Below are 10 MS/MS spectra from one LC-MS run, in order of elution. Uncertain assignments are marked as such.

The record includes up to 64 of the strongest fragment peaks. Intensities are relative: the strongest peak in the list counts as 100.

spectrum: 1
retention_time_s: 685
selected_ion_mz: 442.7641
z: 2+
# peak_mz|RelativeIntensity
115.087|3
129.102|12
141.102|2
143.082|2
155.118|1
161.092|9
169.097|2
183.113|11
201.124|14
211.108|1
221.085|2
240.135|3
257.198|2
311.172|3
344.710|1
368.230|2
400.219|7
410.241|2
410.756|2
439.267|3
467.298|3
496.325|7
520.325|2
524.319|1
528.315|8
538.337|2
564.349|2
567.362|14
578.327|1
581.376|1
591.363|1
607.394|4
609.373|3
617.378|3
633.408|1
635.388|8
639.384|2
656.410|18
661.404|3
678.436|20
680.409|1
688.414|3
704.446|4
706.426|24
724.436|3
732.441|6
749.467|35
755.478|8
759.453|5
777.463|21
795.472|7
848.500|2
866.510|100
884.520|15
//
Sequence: EVKKPAAAA (99%)
Observed mass: 883.514 Da
Marked peaks: 161.092 y2; 400.219 y5; 528.315 y6; 656.410 y7; 755.478 y8; 724.436 b7; 795.472 b8; 143.082 y2-H2O; 639.384 y7-NH3; 211.108 b2-H2O; 467.298 b4-H2O; 564.349 b5-H2O; 635.388 b6-H2O; 706.426 b7-H2O; 777.463 b8-H2O; 201.124 a2; 884.520 precursor; 240.135 internal PAA; 311.172 internal PAAA; 368.230 internal KPAA

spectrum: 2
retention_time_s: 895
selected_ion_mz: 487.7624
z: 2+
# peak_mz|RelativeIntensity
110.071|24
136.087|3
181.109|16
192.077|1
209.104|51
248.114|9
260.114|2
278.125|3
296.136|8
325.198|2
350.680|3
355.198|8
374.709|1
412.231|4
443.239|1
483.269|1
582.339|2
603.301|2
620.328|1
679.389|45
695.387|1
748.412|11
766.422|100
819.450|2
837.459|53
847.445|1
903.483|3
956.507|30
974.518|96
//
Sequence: HASPARPPAA (99%)
Observed mass: 973.510 Da
Marked peaks: 355.198 y4; 582.339 y6; 679.389 y7; 766.422 y8; 837.459 y9; 209.104 b2; 296.136 b3; 620.328 b6; 443.239 b9^2; 748.412 y8-H2O; 374.709 y8-H2O^2; 819.450 y9-H2O; 278.125 b3-H2O; 603.301 b6-NH3; 350.680 b7-NH3^2; 181.109 a2; 974.518 precursor; 325.198 internal PAR; 412.231 internal SPAR; 110.071 immonium H

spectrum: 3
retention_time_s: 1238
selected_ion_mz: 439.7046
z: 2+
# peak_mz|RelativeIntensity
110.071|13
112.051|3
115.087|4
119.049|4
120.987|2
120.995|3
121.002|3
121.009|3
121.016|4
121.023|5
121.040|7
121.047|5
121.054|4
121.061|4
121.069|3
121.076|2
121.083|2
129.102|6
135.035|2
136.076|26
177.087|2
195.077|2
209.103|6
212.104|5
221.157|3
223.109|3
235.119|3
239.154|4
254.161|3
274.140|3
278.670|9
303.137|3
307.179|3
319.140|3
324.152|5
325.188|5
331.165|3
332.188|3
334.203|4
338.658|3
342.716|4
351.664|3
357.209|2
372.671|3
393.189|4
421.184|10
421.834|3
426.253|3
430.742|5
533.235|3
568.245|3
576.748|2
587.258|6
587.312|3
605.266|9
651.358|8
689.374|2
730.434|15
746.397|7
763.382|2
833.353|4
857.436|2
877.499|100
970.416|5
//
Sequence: SPHAPDPSA (90%)
Observed mass: 877.395 Da
Marked peaks: 177.087 y2; 274.140 y3; 393.189 b4; 605.266 b6; 303.137 b6^2; 351.664 b7^2; 338.658 y7-H2O^2; 587.258 b6-H2O; 110.071 immonium H

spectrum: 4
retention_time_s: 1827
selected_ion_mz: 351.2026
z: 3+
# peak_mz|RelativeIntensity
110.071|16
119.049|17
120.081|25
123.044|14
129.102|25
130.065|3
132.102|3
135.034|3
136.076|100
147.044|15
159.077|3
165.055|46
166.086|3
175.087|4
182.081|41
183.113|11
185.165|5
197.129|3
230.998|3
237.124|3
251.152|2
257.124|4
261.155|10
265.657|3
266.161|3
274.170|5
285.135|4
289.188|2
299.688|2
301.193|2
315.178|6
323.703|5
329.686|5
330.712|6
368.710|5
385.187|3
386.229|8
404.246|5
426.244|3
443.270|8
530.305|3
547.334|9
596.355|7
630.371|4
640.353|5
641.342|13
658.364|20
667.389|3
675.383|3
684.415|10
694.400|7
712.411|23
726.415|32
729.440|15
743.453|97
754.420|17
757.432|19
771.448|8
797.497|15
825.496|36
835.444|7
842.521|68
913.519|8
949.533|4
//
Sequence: SARKSQLVY (99%)
Observed mass: 1050.586 Da
Marked peaks: 182.081 y1; 159.077 b2; 315.178 b3; 443.270 b4; 530.305 b5; 265.657 b5^2; 658.364 b6; 329.686 b6^2; 771.448 b7; 386.229 b7^2; 426.244 b4-NH3; 640.353 b6-H2O; 641.342 b6-NH3; 754.420 b7-NH3; 630.371 a6; 743.453 a7; 136.076 immonium Y

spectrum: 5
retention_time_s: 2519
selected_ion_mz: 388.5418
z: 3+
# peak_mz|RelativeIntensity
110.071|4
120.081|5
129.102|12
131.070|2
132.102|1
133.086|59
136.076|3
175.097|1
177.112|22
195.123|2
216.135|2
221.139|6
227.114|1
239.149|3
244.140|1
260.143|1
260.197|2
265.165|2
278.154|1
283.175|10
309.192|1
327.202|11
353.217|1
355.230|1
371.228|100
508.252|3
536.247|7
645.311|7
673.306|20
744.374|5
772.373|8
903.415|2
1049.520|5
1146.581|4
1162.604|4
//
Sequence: KSKYFESKF (40%) or something else (60%)
Observed mass: 1162.604 Da
Marked peaks: 216.135 b2; 327.202 b3-NH3; 120.081 immonium F; 136.076 immonium Y

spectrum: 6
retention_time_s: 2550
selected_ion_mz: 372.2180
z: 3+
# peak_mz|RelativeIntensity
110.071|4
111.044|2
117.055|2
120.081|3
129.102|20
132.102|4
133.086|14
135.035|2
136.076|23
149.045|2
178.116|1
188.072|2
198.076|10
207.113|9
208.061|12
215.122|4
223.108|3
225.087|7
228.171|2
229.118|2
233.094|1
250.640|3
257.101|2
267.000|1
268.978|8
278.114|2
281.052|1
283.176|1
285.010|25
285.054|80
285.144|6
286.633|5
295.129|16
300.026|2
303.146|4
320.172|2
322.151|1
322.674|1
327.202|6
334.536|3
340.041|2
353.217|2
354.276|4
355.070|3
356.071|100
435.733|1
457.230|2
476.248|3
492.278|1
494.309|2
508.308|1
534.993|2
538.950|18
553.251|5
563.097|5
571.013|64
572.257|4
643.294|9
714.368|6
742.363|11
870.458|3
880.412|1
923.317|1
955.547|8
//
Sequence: YRHDAVKIL (90%)
Observed mass: 1113.632 Da
Marked peaks: 132.102 y1; 320.172 b2; 457.230 b3; 229.118 b3^2; 572.257 b4; 286.633 b4^2; 643.294 b5; 322.151 b5^2; 742.363 b6; 870.458 b7; 435.733 b7^2; 492.278 b8^2; 303.146 b2-NH3; 714.368 a6; 110.071 immonium H; 136.076 immonium Y

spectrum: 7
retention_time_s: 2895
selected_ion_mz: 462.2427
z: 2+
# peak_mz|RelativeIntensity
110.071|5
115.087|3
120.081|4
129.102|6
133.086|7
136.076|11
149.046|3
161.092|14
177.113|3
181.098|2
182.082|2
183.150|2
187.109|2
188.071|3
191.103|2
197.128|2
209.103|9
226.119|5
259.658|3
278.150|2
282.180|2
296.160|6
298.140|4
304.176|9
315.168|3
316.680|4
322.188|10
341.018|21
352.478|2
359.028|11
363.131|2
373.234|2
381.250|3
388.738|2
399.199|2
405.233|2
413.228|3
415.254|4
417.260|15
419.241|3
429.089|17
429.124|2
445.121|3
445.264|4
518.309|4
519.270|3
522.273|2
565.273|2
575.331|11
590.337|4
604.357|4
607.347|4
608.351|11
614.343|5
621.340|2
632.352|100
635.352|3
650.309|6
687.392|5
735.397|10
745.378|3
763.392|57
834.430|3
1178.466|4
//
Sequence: HALPVGGMAA (99%)
Observed mass: 922.471 Da
Marked peaks: 161.092 y2; 209.103 b2; 322.188 b3; 419.241 b4; 518.309 b5; 259.658 b5^2; 575.331 b6; 632.352 b7; 316.680 b7^2; 763.392 b8; 834.430 b9; 304.176 b3-H2O; 614.343 b7-H2O; 745.378 b8-H2O; 604.357 a7; 735.397 a8; 197.128 internal PV; 282.180 internal ALP; 381.250 internal ALPV; 110.071 immonium H

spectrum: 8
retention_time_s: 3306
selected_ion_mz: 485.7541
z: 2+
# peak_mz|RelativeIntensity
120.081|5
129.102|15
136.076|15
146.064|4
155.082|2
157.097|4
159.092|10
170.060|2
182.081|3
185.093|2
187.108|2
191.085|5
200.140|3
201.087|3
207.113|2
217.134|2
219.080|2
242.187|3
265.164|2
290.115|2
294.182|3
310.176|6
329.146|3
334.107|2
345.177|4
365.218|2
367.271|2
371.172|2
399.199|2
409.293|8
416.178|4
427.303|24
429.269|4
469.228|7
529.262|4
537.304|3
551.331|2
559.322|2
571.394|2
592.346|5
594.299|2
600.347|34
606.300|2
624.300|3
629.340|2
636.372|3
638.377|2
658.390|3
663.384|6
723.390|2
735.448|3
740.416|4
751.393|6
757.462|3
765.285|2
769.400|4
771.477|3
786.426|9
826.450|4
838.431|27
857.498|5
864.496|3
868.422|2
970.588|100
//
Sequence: GSYAVQAKF (90%)
Observed mass: 969.494 Da
Marked peaks: 294.182 y2; 365.218 y3; 592.346 y5; 663.384 y6; 826.450 y7; 290.115 b3-H2O; 120.081 immonium F; 136.076 immonium Y

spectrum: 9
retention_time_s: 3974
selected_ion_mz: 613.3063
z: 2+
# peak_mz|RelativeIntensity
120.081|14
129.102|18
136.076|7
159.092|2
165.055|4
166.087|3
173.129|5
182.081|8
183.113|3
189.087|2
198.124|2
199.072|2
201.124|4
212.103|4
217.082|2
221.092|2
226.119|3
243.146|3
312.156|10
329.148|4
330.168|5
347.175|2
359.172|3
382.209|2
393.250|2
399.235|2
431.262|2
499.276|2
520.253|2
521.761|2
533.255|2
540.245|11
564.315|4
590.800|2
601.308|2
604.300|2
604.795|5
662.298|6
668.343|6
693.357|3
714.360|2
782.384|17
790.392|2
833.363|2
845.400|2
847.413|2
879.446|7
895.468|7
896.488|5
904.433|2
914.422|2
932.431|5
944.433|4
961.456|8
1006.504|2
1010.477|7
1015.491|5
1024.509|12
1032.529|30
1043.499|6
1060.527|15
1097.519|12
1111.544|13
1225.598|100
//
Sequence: KSMWEKGNVF (99%)
Observed mass: 1224.598 Da
Marked peaks: 166.087 y1; 564.315 y5; 693.357 y6; 1010.477 y8; 1097.519 y9; 347.175 b3; 533.255 b4; 662.298 b5; 790.392 b6; 847.413 b7; 961.456 b8; 1060.527 b9; 198.124 b2-H2O; 944.433 b8-NH3; 1043.499 b9-NH3; 521.761 b9-H2O^2; 1032.529 a9; 604.300 precursor-H2O^2; 604.795 precursor-NH3^2; 1225.598 precursor; 399.235 internal KGNV; 120.081 immonium F; 159.092 immonium W
Apparently also in the isolation window: LSEINKPNFY (2+, m/z 612.82): 182.081 y1; 201.124 b2; 329.148 y2; 330.168 b3; 540.245 y4; 668.343 y5; 782.384 y6; 895.468 y7; 896.488 b8; 1024.509 y8; 1111.544 y9

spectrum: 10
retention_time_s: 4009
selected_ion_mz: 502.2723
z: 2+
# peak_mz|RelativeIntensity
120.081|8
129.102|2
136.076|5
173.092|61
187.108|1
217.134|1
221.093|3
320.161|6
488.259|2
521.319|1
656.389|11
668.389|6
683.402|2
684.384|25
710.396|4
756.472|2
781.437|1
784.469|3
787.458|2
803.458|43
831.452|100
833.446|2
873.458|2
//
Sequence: YPRAPVFPG (90%)
Observed mass: 1002.530 Da
Marked peaks: 173.092 y2; 320.161 y3; 488.259 b4; 684.384 b6; 831.452 b7; 656.389 a6; 803.458 a7; 521.319 internal PRAPV; 668.389 internal PRAPVF; 120.081 immonium F; 136.076 immonium Y

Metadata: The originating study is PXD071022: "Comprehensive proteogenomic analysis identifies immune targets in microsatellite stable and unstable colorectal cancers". Sampled organism(s): Homo sapiens. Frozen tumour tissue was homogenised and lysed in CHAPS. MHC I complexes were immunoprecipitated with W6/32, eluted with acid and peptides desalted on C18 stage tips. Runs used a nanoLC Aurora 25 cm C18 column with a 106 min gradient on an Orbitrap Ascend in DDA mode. Experimental condition: material: primary tumor tissue (colon); clinical group: colorectal adenocarcinoma; extract: HLA class I peptides (W6/32 immunoprecipitation). These are peptides measured without any protease digest. The spectra were recorded on Orbitrap Ascend.